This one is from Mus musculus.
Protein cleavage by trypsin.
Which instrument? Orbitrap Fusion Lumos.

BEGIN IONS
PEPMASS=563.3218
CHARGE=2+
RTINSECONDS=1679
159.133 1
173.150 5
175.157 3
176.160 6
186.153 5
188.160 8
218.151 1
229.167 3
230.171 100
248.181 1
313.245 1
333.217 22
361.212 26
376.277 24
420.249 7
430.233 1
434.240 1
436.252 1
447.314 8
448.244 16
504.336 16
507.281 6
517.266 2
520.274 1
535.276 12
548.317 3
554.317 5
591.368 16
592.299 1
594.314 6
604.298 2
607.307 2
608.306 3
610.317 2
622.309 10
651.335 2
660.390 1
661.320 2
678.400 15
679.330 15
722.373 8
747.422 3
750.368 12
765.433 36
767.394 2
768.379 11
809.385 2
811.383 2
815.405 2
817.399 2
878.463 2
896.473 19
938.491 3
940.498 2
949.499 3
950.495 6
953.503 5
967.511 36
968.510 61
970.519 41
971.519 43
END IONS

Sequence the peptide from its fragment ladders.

Precursor m/z = 563.3218, charge = 2+, neutral mass = 1124.629 Da.

The y ions, taken from the C-terminus, build up from water plus a proton (19.018):
y1 376.277: +357.259 = K(+229.16)
y2 447.314: +71.037 = A
y3 504.336: +57.022 = G
y4 591.368: +87.032 = S
y5 678.400: +87.032 = S
y6 765.433: +87.033 = S
MH+ minus the last y ion: 360.20 = M with the terminal +229.16

The b series is read from the N-terminus and starts from a proton (1.007):
b1 361.212: +360.205 = M with the terminal +229.16
b2 448.244: +87.032 = S
b3 535.276: +87.032 = S
b4 622.309: +87.033 = S
b5 679.330: +57.021 = G
b6 750.368: +71.038 = A
End of the b ladder to MH+ - H2O: 357.26 = K(+229.16)

The sequence assigned to this spectrum is (tmt)-MSSSGAK(tmt), and its computed mass is 1124.627 Da.

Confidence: secure
Fragment matches: 376.28 -> y1 | 447.31 -> y2 | 504.34 -> y3 | 591.37 -> y4 | 678.40 -> y5 | 765.43 -> y6 | 361.21 -> b1 | 448.24 -> b2 | 535.28 -> b3 | 622.31 -> b4 | 679.33 -> b5 | 750.37 -> b6 | 660.39 -> y5-H2O | 747.42 -> y6-H2O | 430.23 -> b2-H2O | 517.27 -> b3-H2O | 604.30 -> b4-H2O | 661.32 -> b5-H2O | 333.22 -> a1 | 420.25 -> a2 | 507.28 -> a3 | 594.31 -> a4 | 651.34 -> a5 | 722.37 -> a6 | 554.32 -> prec-H2O++ | 230.17 -> cleaved tag